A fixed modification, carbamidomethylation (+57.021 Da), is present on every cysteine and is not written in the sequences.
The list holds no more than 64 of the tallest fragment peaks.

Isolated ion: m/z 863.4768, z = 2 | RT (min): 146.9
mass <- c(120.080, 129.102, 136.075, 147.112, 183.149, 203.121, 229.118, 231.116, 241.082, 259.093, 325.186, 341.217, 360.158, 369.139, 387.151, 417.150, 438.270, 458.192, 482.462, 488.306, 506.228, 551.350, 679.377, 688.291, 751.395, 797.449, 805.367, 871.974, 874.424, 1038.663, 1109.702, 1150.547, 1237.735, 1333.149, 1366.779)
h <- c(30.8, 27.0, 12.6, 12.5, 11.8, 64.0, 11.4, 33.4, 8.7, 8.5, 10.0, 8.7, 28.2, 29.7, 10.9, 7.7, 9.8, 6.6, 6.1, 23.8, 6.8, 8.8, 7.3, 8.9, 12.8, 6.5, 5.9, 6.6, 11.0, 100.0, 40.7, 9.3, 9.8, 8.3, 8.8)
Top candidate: MVEEQAPLNLIVELK
Posterior probability: 0.99
Molecular formula: C77H132N18O24S
Cleavages seen: 7 of 14
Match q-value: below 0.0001
Protein: Probable adenylate kinase isoenzyme ZK673.2 (ZK673.2, Q09629)
Organism: Caenorhabditis elegans
Neutral mass: 1724.939 Da
Order not shown by the fragments: M1-V2, P7-I11, V12-L14
Matched peaks:
y1-H2O 129.102
y1 147.112
a2 203.121
int VE 229.118
b2 231.116
int EE-H2O 241.082
int EE 259.093
int PLN 325.186
int LNL 341.217
b3 360.158
int EEQ-H2O 369.139
int EEQ 387.151
int PLNL 438.270
y4 488.306
int PLNLI 551.350
b6 688.291
y9 1038.663
y10 1109.702
y11 1237.735
y12 1366.779

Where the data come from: The sample analysed here came from Caenorhabditis elegans. Conditions of this sample: material: whole worms; extract: tryptic digest of worm lysate. Cleaved with trypsin. Note that the instrument was Q Exactive.